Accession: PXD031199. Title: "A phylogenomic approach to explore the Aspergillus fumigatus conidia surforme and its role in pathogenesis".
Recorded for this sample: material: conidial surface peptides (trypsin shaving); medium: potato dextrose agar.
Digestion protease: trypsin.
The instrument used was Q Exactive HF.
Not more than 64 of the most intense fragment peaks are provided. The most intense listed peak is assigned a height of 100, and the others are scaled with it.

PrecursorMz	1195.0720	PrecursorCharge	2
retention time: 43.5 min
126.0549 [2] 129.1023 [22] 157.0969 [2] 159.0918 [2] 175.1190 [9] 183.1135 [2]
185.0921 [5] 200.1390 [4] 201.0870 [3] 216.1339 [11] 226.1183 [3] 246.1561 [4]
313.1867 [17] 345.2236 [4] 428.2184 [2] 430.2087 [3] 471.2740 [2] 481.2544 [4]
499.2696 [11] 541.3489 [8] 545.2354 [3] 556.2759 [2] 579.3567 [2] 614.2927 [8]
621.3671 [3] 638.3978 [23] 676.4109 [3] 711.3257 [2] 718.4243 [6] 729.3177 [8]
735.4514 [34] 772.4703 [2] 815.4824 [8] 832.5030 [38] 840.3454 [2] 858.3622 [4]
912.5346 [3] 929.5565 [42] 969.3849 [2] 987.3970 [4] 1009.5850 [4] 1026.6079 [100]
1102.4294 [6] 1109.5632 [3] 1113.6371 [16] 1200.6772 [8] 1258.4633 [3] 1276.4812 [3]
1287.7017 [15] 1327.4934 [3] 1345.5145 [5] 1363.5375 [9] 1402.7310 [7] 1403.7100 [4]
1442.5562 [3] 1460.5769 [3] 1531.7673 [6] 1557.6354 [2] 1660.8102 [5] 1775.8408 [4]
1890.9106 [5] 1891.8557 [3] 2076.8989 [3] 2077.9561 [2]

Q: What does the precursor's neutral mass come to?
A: Using (m/z − 1.00728) × 2, the mass is 2388.129 Da.

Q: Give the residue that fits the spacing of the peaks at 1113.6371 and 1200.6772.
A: The gap equals 87.0401 and corresponds to serine (S), which has a residue mass of 87.0320.

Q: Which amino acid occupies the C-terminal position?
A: It is arginine (R).

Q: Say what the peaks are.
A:
mz,ion
175.1190,y1
246.1561,y2
345.2236,y3
541.3489,y5
638.3978,y6
735.4514,y7
832.5030,y8
929.5565,y9
1026.6079,y10
1113.6371,y11
1200.6772,y12
1287.7017,y13
1402.7310,y14
1531.7673,y15
1660.8102,y16
1775.8408,y17
185.0921,b2
313.1867,b3
499.2696,b4
614.2927,b5
729.3177,b6
858.3622,b7
987.3970,b8
1102.4294,b9
1363.5375,b12
1460.5769,b13
1557.6354,b14
621.3671,y6-NH3
718.4243,y7-NH3
815.4824,y8-NH3
912.5346,y9-NH3
1009.5850,y10-NH3
481.2544,b4-H2O
840.3454,b7-H2O
969.3849,b8-H2O
1345.5145,b12-H2O
1442.5562,b13-H2O
157.0969,a2
471.2740,a4
216.1339,int. SK
430.2087,int. KWD
545.2354,int. KWDD
159.0918,immonium W

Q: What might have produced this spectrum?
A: PSKWDDEEDSSSPPPPPPVVAR, secure, 98%

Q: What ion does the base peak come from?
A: m/z 1026.6079 is identified as y10, representing the last 10 residues (PPPPPPVVAR), charge 1+.